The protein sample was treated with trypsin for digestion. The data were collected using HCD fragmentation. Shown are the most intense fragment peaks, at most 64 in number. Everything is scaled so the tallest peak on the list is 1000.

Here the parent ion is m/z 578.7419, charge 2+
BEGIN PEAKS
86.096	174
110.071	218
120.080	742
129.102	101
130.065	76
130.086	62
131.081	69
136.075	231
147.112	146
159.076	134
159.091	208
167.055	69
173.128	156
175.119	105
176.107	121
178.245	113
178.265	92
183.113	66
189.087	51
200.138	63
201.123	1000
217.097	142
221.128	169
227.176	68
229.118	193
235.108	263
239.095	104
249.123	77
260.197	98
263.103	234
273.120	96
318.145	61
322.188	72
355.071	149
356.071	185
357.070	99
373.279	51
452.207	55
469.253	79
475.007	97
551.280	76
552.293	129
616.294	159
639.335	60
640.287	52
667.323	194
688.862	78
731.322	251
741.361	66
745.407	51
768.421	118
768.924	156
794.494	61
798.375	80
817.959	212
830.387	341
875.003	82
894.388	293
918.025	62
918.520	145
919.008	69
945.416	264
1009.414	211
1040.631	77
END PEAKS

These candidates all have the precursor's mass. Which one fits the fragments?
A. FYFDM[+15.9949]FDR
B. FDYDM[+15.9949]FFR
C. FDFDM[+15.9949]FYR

Candidate B, FDYDM[+15.9949]FFR. In terms of matched b and y ions, the counts are 2 for A, 8 for B and 4 for C.

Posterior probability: 0.99
Peak annotations: 120.080 is immonium F, 830.387 is y6-CH4SO, 894.388 is y6, 945.416 is y7-CH4SO, 235.108 is a2, 731.322 is y5, 263.103 is b2, 136.075 is immonium Y, 1009.414 is y7, 667.323 is y5-CH4SO, 616.294 is y4, 552.293 is y4-CH4SO, 175.119 is y1, 469.253 is y3, 322.188 is y2